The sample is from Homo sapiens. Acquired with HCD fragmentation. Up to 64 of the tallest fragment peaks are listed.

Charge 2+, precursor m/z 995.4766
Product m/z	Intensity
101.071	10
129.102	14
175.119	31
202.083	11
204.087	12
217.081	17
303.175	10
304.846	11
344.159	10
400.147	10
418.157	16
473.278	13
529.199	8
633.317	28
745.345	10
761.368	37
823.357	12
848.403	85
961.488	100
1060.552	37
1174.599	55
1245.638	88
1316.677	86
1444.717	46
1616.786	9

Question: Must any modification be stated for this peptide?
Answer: Yes, this peptide carries carbamidomethylation on C15.

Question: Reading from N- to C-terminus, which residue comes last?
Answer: That is arginine (R).

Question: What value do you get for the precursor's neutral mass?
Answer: Neutral mass = 2 × (m/z − 1.00728) = 1988.939 Da.

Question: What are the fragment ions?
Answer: Imm-Q = 101.071 | y1 = 175.119 | int NS = 202.083 | b2 = 217.081 | y2 = 303.175 | b4-H2O = 400.147 | b4 = 418.157 | y4 = 473.278 | y5 = 633.317 | y7 = 761.368 | y8 = 848.403 | y9 = 961.488 | y10 = 1060.552 | y11 = 1174.599 | y12 = 1245.638 | y13 = 1316.677 | y14 = 1444.717

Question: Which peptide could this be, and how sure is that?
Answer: SENSQQAANVLSGAC[Carbamidomethyl]GLQR (near certain, 99%)

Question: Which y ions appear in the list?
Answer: y1, y2, y4, y5, y7, y8, y9, y10, y11, y12, y13 and y14.

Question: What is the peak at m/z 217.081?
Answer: The identity of the m/z 217.081 peak is b2: the first 2 residues (SE), charge 1+.